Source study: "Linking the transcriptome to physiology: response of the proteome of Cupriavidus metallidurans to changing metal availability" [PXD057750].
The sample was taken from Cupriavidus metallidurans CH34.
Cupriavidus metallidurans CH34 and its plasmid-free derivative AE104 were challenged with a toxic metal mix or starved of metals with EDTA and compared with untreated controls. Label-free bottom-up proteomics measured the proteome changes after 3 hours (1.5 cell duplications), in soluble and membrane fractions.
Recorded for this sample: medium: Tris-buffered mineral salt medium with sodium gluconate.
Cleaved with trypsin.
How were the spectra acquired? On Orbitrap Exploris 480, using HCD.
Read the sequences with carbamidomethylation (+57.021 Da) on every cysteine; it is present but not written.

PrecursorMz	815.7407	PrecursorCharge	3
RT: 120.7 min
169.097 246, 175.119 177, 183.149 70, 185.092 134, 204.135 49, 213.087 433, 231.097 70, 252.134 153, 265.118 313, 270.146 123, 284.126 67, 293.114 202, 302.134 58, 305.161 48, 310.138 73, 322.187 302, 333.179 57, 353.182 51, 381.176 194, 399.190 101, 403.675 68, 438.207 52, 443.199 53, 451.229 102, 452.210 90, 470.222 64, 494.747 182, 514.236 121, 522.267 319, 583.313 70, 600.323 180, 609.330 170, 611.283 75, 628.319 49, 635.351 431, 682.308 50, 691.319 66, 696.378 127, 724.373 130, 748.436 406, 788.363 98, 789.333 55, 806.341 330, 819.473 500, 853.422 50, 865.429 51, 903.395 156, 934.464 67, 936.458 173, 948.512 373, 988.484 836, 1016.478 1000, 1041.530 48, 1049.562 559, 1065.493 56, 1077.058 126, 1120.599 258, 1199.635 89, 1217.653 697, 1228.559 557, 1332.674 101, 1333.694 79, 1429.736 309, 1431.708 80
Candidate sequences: {"YEAGNRDPIPDPATEALIAEFR": "confident, 99%"}
Error: +1.3 ppm; Intensity explained: 85%; Cleavages seen: 18 of 21; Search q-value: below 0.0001
Assigned peaks: int. PA 169.10, y1 175.12, int. DP-CO 185.09, int. DP 213.09, int. TE 231.10, int. PAT-H2O 252.13, a2 265.12, int. PAT 270.15, int. DPA 284.13, b2 293.11, int. ATE 302.13, y2-NH3 305.16, int. PDP 310.14, y2 322.19, int. PDPA 381.18, int. PATE 399.19, b7 2+ 403.68, b8-H2O 2+ 443.20, y3 451.23, int. PATEA 470.22, y4 522.27, int. PATEAL 583.31, y11-H2O 2+ 600.32, y11 2+ 609.33, y5 635.35, b6 691.32, y6 748.44, b7 806.34, y7 819.47, b8 903.40, y8 948.51, a9 988.48, b9 1016.48, y19 2+ 1041.53, y9 1049.56, y20 2+ 1077.06, y10 1120.60, y11-H2O 1199.64, y11 1217.65, b11 1228.56, y12 1332.67, y13 1429.74